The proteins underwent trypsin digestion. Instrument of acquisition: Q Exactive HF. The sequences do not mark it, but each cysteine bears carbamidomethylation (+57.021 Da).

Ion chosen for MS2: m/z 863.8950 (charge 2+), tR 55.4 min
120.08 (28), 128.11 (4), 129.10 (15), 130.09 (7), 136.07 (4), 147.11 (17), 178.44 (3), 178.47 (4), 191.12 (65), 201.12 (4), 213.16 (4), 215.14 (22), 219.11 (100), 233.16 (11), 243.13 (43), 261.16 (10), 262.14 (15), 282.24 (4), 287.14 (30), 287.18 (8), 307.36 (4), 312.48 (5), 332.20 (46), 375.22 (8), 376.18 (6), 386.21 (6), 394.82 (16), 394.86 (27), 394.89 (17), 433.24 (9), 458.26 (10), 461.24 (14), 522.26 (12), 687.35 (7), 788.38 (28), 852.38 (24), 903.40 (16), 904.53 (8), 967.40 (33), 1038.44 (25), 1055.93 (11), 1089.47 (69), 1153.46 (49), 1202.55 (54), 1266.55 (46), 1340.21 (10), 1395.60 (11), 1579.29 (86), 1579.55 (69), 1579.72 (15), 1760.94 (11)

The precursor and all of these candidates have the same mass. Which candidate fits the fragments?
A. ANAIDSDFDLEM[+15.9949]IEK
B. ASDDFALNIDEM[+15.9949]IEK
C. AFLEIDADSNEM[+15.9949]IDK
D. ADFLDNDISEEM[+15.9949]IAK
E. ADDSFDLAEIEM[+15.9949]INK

Choose C, AFLEIDADSNEM[+15.9949]IDK.

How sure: 0.99
Fragment assignments: [(120.08, "Imm-F"), (129.10, "y1-H2O"), (130.09, "y1-NH3"), (147.11, "y1"), (191.12, "a2"), (215.14, "internal-LE-CO"), (219.11, "b2"), (233.16, "internal-FL-CO"), (243.13, "internal-LE"), (261.16, "internal-FL"), (262.14, "y2"), (332.20, "b3"), (375.22, "y3"), (433.24, "a4"), (458.26, "y4-CH4SO"), (461.24, "b4"), (522.26, "y4"), (788.38, "y7-CH4SO"), (852.38, "y7"), (903.40, "y8-CH4SO"), (967.40, "y8"), (1038.44, "y9"), (1089.47, "y10-CH4SO"), (1153.46, "y10"), (1202.55, "y11-CH4SO"), (1266.55, "y11"), (1395.60, "y12")]